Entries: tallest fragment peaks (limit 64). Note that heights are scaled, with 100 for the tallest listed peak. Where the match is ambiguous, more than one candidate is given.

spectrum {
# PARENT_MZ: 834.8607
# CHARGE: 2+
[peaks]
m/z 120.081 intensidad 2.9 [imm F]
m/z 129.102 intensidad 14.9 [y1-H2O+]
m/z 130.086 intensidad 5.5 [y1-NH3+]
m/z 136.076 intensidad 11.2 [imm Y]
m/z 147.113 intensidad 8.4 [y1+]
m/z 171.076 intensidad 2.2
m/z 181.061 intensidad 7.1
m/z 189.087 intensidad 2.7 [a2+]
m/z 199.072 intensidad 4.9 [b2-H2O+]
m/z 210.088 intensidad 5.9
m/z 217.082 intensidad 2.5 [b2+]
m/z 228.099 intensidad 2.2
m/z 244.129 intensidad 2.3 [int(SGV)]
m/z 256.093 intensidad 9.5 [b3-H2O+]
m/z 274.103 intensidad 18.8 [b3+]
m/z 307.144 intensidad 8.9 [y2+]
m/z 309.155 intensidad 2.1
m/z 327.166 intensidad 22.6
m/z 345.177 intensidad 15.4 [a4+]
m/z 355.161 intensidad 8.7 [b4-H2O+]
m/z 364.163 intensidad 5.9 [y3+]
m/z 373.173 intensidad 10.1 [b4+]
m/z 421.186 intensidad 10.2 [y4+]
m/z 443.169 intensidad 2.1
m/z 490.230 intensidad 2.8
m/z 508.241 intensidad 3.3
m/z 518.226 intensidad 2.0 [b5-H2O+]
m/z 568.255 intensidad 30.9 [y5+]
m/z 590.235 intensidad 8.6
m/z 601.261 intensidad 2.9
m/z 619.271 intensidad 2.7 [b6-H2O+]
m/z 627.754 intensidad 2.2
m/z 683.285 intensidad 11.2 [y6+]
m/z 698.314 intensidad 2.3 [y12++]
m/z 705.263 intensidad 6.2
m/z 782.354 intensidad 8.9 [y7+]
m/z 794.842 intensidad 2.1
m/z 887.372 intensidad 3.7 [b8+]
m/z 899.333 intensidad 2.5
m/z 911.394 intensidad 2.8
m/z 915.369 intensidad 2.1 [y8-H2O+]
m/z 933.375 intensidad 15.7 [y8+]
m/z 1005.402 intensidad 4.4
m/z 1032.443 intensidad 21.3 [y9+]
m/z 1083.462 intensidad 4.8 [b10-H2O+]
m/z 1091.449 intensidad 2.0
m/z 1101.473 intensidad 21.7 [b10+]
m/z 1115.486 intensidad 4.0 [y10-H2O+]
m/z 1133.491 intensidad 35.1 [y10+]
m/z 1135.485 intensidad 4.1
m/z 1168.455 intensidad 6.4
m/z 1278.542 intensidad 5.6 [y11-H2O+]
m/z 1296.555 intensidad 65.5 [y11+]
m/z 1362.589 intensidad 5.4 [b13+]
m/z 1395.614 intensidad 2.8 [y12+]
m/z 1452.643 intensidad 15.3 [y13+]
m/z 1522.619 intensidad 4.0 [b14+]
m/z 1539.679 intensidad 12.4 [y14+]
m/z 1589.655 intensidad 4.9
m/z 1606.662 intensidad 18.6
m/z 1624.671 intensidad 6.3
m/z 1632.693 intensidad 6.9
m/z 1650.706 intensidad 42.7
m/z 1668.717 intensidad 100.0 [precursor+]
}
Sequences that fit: {"ESGVYTVEVDFGGC[Carbamidomethyl]K plus a sodium ion in place of a proton (+21.982 Da), site not determined": 0.90}
Species: Flavobacterium johnsoniae

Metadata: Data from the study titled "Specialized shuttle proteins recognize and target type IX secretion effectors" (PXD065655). In terms of species, the sample is from Flavobacterium johnsoniae. Cells cross-linked with DSSO, lysed in DDM, anti-GFP agarose pull-down, short SDS-PAGE stacking, in-gel trypsin digest; nanoLC C18 50 cm, Q Exactive Plus, data-dependent top-10 HCD, label-free quantification. Recorded for this sample: strain: CJ1827 (streptomycin-resistant derivative of ATCC 17061); material: cell lysate; medium: Casitone Yeast Extract (CYE); extract: anti-GFP co-immunoprecipitation after DSSO cross-linking. Enzyme used for proteolysis: trypsin. The instrument was Q Exactive Plus. Fragment m/z values are singly charged equivalents where a charge could be assigned, and as recorded otherwise.